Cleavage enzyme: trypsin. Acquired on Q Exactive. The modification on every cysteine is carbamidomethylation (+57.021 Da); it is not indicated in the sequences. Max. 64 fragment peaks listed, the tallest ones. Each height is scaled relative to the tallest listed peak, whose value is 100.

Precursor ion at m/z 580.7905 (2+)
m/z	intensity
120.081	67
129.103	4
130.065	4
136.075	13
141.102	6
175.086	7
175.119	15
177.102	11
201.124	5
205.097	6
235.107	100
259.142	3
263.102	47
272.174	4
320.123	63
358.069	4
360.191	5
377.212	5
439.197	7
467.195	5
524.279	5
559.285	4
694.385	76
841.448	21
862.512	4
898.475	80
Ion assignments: y3 at 377.21; y4 at 524.28; y6 at 694.39; y7 at 841.45; y8 at 898.48; b2 at 263.10; b3 at 320.12; b4 at 467.20; y2-17 at 259.14; y3-17 at 360.19; a2 at 235.11; a4 at 439.20; int FG-28 at 177.10; int FG at 205.10; imm F at 120.08
Assignment: DFGFIGFTSR(me)
Estimated confidence: 45%
Close rivals: something else (55%)